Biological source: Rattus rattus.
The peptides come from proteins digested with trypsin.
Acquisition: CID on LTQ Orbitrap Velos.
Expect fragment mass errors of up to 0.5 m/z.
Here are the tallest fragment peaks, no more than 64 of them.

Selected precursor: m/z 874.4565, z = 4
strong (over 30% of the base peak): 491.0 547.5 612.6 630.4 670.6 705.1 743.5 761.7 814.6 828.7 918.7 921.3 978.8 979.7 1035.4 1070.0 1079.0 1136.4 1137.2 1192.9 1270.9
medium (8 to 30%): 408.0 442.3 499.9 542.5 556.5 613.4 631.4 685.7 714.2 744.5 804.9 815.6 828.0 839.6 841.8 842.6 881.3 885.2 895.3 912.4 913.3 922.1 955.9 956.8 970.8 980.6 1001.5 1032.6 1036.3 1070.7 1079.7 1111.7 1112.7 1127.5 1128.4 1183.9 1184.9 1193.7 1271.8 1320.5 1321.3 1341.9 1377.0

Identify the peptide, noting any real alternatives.
[iTRAQ8plex]-HAVSDPSILDSLDLNEDEREVLINNINR [confident]

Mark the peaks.
408.0 (b5(2+)), 442.3 (b1), 499.9 (b7(2+)), 556.5 (b8(2+)), 630.4 (y5), 631.4 (y5 13C), 670.6 (b10(2+)), 685.7 (y11(2+)), 714.2 (b11(2+)), 743.5 (y6), 744.5 (y6 13C), 814.6 (b5), 815.6 (b5 13C), 828.0 (b13(2+)), 839.6 (y7-17), 921.3 (y15(2+)), 978.8 (y16(2+)), 1035.4 (y17(2+)), 1079.0 (y18(2+)), 1111.7 (b8), 1112.7 (b8 13C), 1128.4 (b18(2+)), 1136.4 (y19(2+)), 1192.9 (y20(2+)), 1270.9 (b20(2+)), 1320.5 (b21(2+)), 1377.0 (b22(2+))

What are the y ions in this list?
y5, y6, y11, y15, y16, y17, y18, y19 and y20.

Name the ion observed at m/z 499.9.
Assignment for m/z 499.9: b7(2+), i.e. the first 7 residues (HAVSDPS), charge 2+.

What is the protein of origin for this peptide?
Eukaryotic translation initiation factor 2 subunit 1 (Eif2s1, P68101, Rattus norvegicus), residues 155 to 182.

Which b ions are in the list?
b1, b5, b7, b8, b10, b11, b13, b18, b20, b21 and b22.